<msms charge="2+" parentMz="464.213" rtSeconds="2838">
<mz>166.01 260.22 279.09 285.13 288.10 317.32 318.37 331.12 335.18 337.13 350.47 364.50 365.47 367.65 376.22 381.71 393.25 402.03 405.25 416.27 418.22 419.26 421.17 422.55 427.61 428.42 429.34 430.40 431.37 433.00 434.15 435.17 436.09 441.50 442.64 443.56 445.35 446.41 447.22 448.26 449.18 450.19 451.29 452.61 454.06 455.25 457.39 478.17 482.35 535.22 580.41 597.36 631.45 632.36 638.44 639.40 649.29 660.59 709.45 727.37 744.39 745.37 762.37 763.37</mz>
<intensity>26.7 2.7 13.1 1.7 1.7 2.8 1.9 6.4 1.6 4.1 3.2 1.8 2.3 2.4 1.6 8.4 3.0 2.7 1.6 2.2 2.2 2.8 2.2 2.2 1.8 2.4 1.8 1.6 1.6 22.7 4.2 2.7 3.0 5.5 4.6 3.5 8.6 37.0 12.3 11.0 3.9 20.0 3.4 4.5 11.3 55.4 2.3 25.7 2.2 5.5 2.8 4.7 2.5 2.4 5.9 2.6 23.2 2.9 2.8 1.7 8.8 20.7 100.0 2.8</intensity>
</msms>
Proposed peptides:
- SQDFGNLF (0.99)
Modified residues: none | Formula: C42H58N10O14 | Explained intensity: 59% | Bonds covered: 5 of 7 | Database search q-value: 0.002 | From protein: DNA topoisomerase 2-beta (TOP2B, Q02880) | Position in protein: 1441-1448 | Species: Homo sapiens | Termini: one end was not made by the enzyme
Marked peaks: 166.01 (y1) | 279.09 (y2) | 393.25 (y3) | 450.19 (y4) | 597.36 (y5) | 331.12 (b3) | 478.17 (b4) | 535.22 (b5) | 649.29 (b6) | 762.37 (b7) | 744.39 (b7-18) | 745.37 (b7-17) | 455.25 (parent-18^2) | 451.29 (y4+i) | 763.37 (b7+i)

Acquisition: This sample is of Homo sapiens origin. Experimental condition: strain: HEK293 (protein source); material: recombinant deubiquitinated TOP2B protein, gel band; method: nano C18 LC-MS/MS, LTQ-Orbitrap Velos Pro, CID top-10. Proteolytic enzyme: trypsin. Spectra were acquired by CID fragmentation. The fragment scans are low resolution (about ±0.5 m/z).